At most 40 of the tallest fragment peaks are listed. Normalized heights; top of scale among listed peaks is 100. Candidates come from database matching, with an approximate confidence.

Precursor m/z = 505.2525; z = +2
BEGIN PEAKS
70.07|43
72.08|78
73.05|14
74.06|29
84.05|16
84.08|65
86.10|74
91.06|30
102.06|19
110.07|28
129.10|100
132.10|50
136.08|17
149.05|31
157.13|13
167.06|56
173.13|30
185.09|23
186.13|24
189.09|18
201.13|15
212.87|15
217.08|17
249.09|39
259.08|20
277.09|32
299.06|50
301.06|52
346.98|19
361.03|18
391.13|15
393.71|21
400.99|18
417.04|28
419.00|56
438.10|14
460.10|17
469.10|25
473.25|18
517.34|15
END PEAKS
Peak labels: 132.10 [y1 +L], 517.34 [y5], 277.09 [b2 +M[Oxidation]E], 259.08 [b2-H2O], 249.09 [a2], 473.25 [precursor-CH4SO++], 72.08 [immonium V], 74.06 [immonium T], 84.05 [immonium E-H2O], 84.08 [immonium K-NH3], 86.10 [immonium L/I], 102.06 [immonium E]
Peptide call: M[Oxidation]ESEGKTVL [very likely, 90%]
Mods: oxidation on M1
Formula: C41H72N10O17S
Calculated mass: 1008.4798 Da
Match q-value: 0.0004
Protein: Little elongation complex subunit 1 (ICE1, Q9Y2F5)
Protein positions: 544-552
Neutral mass: 1008.490 Da
Order taken from the database: M1-E2, S3-E4, G5-V8

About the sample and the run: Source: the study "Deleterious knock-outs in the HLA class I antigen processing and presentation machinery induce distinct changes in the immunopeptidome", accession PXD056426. This one is from Homo sapiens. The sample: strain: HAP1; material: cultured cells; extract: HLA class I immunopeptides (W6/32 immunoprecipitation). The peptides were measured without protease digestion. Note that the data were acquired on Q Exactive HF with HCD fragmentation.